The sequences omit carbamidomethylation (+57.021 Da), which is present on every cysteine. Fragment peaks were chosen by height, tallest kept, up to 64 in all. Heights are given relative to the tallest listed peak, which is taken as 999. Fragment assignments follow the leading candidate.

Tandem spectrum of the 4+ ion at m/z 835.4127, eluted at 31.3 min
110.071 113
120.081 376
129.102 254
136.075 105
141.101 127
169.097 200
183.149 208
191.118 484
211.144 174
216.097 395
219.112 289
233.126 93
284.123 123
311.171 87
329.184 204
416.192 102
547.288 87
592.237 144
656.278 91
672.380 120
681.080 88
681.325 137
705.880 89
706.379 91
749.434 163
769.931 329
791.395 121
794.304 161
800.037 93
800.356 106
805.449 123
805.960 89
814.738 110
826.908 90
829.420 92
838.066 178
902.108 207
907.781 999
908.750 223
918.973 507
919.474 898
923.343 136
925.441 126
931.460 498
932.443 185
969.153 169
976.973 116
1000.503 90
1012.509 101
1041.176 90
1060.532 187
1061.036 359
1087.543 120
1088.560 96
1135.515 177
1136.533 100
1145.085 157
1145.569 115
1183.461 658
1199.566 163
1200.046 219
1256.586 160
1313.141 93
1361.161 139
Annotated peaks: 794.30 is y6+, 923.34 is y7+ +E, 1183.46 is y9+ +PY, 592.24 is y9++, 656.28 is y10++ +K, 1135.52 is y18++, 1199.57 is y19++ +Q, 800.04 is y19+++, 1361.16 is y22++ +PLI, 907.78 is y22+++, 931.46 is y23+++ +A, 969.15 is y24+++ +L, 219.11 is b2+ +AF, 547.29 is b5+ +SQL, 416.19 is b4-H2O+, 191.12 is a2+, 311.17 is internal SQL-H2O, 329.18 is internal SQL, 110.07 is Imm-H, 120.08 is Imm-F, 136.08 is Imm-Y
Putative IDs:
1) AFSQLAPLIQHQRIHTGEKPYECNQCGR | 90%
Theoretical neutral mass: 3337.6197 Da | Share of listed intensity explained: 41% | Backbone bonds with an ion: 10 of 27 | Observed mass: 3337.622 Da | Residues the ladder does not order: A1-F2, S3-Q4, P7-I9, H11-E18, P20-Y21, C23-R28

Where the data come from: Sample conditions: run type: standard. The spectra were recorded with HCD fragmentation. Sample: chemically synthesised peptides.